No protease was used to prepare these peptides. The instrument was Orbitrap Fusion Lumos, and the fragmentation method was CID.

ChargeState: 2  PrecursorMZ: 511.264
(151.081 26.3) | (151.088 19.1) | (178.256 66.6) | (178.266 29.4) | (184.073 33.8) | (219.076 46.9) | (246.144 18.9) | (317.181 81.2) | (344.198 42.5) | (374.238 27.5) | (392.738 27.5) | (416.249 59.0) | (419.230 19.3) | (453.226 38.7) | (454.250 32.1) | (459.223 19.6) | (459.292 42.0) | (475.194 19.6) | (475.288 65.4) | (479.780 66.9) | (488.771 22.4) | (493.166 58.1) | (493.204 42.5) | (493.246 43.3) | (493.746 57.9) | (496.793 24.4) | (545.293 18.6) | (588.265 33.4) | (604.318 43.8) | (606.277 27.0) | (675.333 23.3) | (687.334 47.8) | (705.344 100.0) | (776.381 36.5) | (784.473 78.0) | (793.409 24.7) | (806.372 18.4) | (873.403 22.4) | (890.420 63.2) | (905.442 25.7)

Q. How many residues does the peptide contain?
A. It has 9 residues.

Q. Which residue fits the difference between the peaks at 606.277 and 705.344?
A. The separation is 99.067, consistent with valine (V) at residue mass 99.068.

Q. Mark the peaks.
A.
ion	m/z
y2	246.144
y3	317.181
y4	416.249
y5	545.293
y7	793.409
b5	606.277
b6	705.344
b7	776.381
b8	890.420
b4-18	459.223
b5-18	588.265
b6-18	687.334
b8-17	873.403

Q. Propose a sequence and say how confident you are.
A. EVFTEVANL (confident, 99%)